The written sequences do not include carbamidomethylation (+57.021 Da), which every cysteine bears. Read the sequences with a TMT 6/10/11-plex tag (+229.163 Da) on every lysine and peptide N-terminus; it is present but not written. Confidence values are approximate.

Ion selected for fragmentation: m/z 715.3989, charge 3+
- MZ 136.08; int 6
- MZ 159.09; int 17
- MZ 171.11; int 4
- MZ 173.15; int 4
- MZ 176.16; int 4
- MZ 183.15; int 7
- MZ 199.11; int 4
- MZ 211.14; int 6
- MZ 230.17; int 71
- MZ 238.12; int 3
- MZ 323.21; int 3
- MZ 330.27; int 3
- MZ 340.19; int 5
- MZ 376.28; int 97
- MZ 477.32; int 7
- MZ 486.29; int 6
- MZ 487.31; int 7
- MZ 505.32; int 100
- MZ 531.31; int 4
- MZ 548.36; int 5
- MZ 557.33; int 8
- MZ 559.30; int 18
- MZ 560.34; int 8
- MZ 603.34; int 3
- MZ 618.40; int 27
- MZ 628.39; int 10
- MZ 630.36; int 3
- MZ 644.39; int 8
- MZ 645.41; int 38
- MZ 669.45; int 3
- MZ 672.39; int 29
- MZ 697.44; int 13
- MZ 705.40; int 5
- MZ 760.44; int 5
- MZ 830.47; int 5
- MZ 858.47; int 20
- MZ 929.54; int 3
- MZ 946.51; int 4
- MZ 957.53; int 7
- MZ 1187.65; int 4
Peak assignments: y1 = 376.28; y2 = 477.32; y3 = 548.36; y4 = 645.41; y4++ = 323.21; y5 = 760.44; y10 = 1187.65; b3 = 559.30; b4 = 672.39; b5 = 858.47; b6 = 957.53; y4-NH3 = 628.39; a3 = 531.31; a4 = 644.39; a5 = 830.47; a6 = 929.54; internal PT-CO = 171.11; internal PT = 199.11; imm W = 159.09; intact tag = 230.17
Best hit: SNQIWVPTGATDPATK
Confidence: 99%
Monoisotopic mass: 2143.1679 Da
Explained intensity: 61%
Cleavages seen: 9 of 15
Protein match: Protein 4.1 homolog (cora, Q9V8R9)
Position in protein: 1126-1141
Observed mass: 2143.175 Da

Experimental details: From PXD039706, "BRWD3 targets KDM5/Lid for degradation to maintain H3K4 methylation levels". Taxon: Drosophila melanogaster. The study asks how the Cul4-DDB1 substrate receptor BRWD3 controls H3K4 methylation in Drosophila. Anti-HA immunoprecipitates from embryos expressing BRWD3-HA and from Oregon-R control embryos (three biological replicates each) were TMT-labelled, pooled and analysed together to find BRWD3 interactors. Experimental condition: material: embryos; time: 18-24 h after egg laying; extract: anti-HA immunoprecipitation; mixed conditions: BRWD3-HA IP and Oregon-R control IP, 3 replicates each. Digestion of the proteins employed trypsin. Instrument = Orbitrap Fusion; fragmentation = HCD.